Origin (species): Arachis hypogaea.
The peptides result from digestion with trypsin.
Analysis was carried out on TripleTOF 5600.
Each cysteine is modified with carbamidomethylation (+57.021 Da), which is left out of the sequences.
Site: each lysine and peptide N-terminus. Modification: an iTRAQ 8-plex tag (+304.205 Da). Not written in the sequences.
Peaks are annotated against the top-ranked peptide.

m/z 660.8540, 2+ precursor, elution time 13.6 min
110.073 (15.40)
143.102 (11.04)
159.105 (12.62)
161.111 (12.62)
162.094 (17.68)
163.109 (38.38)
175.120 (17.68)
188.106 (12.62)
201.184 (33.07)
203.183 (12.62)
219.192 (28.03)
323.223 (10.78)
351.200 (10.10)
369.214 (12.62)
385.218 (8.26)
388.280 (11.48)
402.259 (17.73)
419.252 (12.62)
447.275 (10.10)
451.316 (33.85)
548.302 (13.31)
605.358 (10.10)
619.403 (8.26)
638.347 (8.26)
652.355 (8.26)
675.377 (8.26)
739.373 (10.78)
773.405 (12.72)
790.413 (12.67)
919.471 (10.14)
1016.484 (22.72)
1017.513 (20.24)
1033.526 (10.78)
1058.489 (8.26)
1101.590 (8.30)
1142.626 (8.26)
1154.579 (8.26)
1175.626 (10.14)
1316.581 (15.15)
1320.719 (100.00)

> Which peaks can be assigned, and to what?
175.120  y1
773.405  y6
419.252  b1
548.302  b2
790.413  b4
919.471  b5
1033.526  b6
385.218  y3-NH3
1016.484  b6-NH3
652.355  prec-NH3²⁺
1320.719  prec

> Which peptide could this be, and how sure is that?
NEELENLR
Confidence in the match: high, 98%

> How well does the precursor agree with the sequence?
Taking 660.8567 as the calculated m/z, the error equals -4.0 ppm.

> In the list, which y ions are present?
y1 and y6.